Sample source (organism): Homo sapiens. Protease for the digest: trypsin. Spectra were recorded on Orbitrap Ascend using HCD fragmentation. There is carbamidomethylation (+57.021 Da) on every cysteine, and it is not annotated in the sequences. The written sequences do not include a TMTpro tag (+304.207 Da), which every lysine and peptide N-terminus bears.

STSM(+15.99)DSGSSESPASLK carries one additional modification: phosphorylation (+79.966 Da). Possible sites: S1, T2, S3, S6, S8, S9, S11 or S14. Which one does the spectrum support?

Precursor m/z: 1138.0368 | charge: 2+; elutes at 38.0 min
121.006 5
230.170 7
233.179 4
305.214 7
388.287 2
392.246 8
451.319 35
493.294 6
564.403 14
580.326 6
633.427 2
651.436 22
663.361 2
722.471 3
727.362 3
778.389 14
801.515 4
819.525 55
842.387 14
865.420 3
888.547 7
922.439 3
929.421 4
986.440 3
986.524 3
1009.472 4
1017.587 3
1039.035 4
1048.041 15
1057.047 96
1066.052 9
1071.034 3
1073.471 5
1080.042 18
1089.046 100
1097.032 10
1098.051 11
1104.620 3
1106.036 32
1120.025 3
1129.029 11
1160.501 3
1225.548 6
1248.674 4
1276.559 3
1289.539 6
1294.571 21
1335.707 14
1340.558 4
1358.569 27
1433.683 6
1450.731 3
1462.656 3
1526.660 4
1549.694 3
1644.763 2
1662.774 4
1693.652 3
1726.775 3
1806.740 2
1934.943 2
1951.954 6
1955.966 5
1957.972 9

y6 at 986.524, b9 at 1160.501 and b10 at 1289.539 can be matched with the modification on S11, but not with it on S9. Supporting ion data: b8 at 1073.471, b9 at 1160.501 and b10 at 1289.539. Fit: S11, not S8. The ion evidence from y3 at 651.436, y4 at 722.471 and y5 at 819.525 matches a modified S11 and not a modification on S14. The modified site is S11, giving STSM(+15.99)DSGSSES(+79.97)PASLK.

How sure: 99%
Peak identities: whole tag (305.214), b1 (392.246), y1 (451.319), b2 (493.294), y2 (564.403), b3 (580.326), y3-H2O (633.427), y3 (651.436), b4-CH4SO (663.361), y4 (722.471), b4 (727.362), b5-CH4SO (778.389), y5-H2O (801.515), y5 (819.525), b5 (842.387), b6-CH4SO (865.420), y6-H3PO4 (888.547), b7-CH4SO (922.439), b6 (929.421), b7 (986.440), y6 (986.524), b8-CH4SO (1009.472), y7-H3PO4 (1017.587), b8 (1073.471), prec-H3PO4^2 (1089.046), y8-H3PO4 (1104.620), prec-CH4SO^2 (1106.036), prec-H2O^2 (1129.029), b9 (1160.501), b10-CH4SO (1225.548), y10-H3PO4 (1248.674), b10 (1289.539), y11-H3PO4 (1335.707), b11-H3PO4 (1358.569), y11 (1433.683), y12-H3PO4 (1450.731), b13-H3PO4 (1526.660), b14-H2O (1693.652), b15-H3PO4 (1726.775), b15-H2O (1806.740)